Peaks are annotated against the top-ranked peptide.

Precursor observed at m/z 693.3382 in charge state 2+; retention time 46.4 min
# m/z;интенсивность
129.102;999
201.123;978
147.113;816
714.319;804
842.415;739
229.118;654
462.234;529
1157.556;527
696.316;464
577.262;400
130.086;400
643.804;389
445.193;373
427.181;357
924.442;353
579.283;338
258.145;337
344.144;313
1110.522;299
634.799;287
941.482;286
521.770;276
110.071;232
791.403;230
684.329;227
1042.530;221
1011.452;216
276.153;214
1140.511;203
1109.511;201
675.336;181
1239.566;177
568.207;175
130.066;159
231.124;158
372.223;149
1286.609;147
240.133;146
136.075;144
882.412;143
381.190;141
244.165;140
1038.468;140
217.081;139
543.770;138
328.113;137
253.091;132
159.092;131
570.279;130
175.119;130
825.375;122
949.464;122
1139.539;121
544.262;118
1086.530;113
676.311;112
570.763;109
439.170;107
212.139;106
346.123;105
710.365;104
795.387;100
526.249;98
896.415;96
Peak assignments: y1 147.11, y2 276.15, y3 462.23, y4 577.26, y5 714.32, y6 842.42, y7 941.48, y8 1042.53, y8^2 521.77, y9 1157.56, y9^2 579.28, y10 1286.61, y10^2 643.80, b2 229.12, b3 344.14, b4 445.19, b5 544.26, b8 924.44, b9 1110.52, b10 1239.57, y1-H2O 129.10, y1-NH3 130.09, y2-H2O 258.15, y5-H2O 696.32, y9-H2O 1139.54, y9-H2O^2 570.28, y10-H2O^2 634.80, b4-H2O 427.18, b5-H2O 526.25, b7-H2O 791.40, a2 201.12, precursor-H2O^2 684.33, internal DT 217.08, internal HD 253.09, internal EDT-H2O 328.11, internal EDT 346.12, internal KHD 381.19, internal HDW 439.17, Imm-H 110.07, Imm-W 159.09
Peptide call: VEDTVKHDWEK
Estimated probability: 99%
Close rivals: -
Formula: C61H92N16O21; Monoisotopic mass: 1384.6623 Da; Error: -0.3 ppm; Share of listed intensity explained: 80%; Cleavages seen: 10 of 10; Source protein: Thioredoxin reductase 1, cytoplasmic (Txnrd1, Q9JMH6); Residues: 204-214; Taxon: Mus musculus; Stretches of unproven order: none

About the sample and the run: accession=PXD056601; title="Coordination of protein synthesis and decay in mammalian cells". The sample under study is from Mus musculus. Digested with trypsin. The instrument in this experiment was Orbitrap Exploris 480; ions were fragmented by HCD.